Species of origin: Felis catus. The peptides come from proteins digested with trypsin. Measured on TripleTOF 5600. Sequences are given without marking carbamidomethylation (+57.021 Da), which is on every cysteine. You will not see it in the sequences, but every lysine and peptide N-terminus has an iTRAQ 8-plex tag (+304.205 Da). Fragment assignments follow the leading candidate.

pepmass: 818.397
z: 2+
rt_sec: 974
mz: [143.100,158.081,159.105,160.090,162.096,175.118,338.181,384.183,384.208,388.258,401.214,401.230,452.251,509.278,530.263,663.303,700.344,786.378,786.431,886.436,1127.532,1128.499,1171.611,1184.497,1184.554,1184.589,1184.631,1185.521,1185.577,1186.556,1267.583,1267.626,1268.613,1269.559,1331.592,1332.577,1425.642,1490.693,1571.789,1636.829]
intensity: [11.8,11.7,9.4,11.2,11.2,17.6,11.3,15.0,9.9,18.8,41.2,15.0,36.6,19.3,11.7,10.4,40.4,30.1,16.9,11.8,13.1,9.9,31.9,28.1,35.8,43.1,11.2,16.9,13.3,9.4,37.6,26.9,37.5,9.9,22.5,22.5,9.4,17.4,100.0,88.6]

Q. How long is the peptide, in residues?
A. It contains 13 residues.

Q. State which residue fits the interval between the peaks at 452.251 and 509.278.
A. A difference of 57.027 is observed; it matches glycine (G), residue mass 57.021.

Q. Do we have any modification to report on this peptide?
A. Yes, this peptide has oxidation on M1.

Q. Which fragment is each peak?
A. y1 (175.118) | y3 (401.214) | y4 (530.263) | y8 (886.436) | y11 (1127.532) | y12 (1184.554) | b1 (452.251) | b2 (509.278) | y3-NH3 (384.183)

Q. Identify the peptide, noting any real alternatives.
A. M[Oxidation]GPSGGEGLEPER
How sure: 0.99

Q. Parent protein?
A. LIM and SH3 domain protein 1 (LASP1, A0ABI8AEU2), residues 131 to 143.